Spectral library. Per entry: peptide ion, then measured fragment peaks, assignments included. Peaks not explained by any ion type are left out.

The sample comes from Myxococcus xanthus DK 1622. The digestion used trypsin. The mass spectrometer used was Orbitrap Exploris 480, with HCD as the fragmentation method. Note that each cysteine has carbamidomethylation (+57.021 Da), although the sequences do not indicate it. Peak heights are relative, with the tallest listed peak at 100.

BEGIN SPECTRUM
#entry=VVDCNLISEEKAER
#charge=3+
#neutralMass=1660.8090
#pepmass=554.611
732.343:100 y12++
848.410:76 y7
961.495:50 y8
781.879:28 y13++
390.109:26 internal DCN
503.190:24 internal DCNL
674.830:24 y11++
276.064:23 internal DC
486.268:17 y4-NH3
632.338:12 y5
594.813:12 y10++
1074.573:11 y9
723.832:10 y12-NH3++
424.709:10 y7++
761.376:10 y6
375.196:9 y3
503.291:9 y4
1188.621:9 y10
481.254:7 y8++
537.793:7 y9++
831.394:7 y7-NH3
388.166:6 internal CNL
275.081:6 internal CN
666.318:5 y11-NH3++
314.170:5 b3
304.160:4 y2
723.337:4 y12-H2O++
773.366:3 y13-NH3++
830.397:3 y7-H2O
944.464:3 y8-NH3
END SPECTRUM
Est. probability: 0.99

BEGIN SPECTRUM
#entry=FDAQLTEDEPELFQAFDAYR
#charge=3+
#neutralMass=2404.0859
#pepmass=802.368
742.354:100 y6
870.415:74 y7
671.314:68 y5
1017.473:58 y8
524.253:28 y4
1130.571:24 y9
1275.546:21 b11
1049.450:21 b9
409.222:21 y3
853.394:18 y7-NH3
462.200:17 b4
1356.664:17 y11
263.103:16 b2
340.189:15 internal PEL
678.831:14 y11++
1259.586:13 y10
575.293:11 b5
338.187:11 y2
END SPECTRUM
Est. probability: 0.99

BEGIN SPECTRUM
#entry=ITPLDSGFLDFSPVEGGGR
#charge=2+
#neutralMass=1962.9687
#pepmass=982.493
875.925:100 y17++ isotope
875.426:75 y17++
1020.475:41 y10
905.449:33 y9
1133.560:32 y11
671.346:31 y7
326.171:28 internal PLD
758.378:26 y8
1424.683:25 y14
1337.653:21 y13
1539.693:20 y15
1280.603:16 y12
346.182:14 y4
1749.838:10 y17
475.223:10 y5
866.915:10 y17-NH3++
866.429:9 y17-H2O++
925.936:8 y18++
294.182:7 b3-H2O
END SPECTRUM
Est. probability: 0.99

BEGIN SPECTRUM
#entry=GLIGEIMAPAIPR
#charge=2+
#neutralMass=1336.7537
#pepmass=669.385
755.423:100 y7
553.346:78 y5
1054.571:76 y10
868.507:53 y8
624.383:50 y6
272.172:32 y2
300.156:22 internal IGE
470.261:20 b5
997.547:18 y9
442.266:15 a5
284.197:11 b3
341.219:6 b4
255.144:6 y2-NH3
583.348:6 b6
452.247:6 b5-H2O
1167.651:6 y11
385.251:5 y3
413.241:4 internal LIGE
785.427:4 b8
584.338:3 y11++
714.384:3 b7
313.223:3 a4
456.291:3 y4
1036.559:2 y10-H2O
660.874:2 parent-NH3++
565.333:2 b6-H2O
536.321:2 y5-NH3
767.411:2 b8-H2O
431.193:2 internal GEIM
282.180:2 internal PAI
686.390:2 a7
END SPECTRUM
Est. probability: 0.99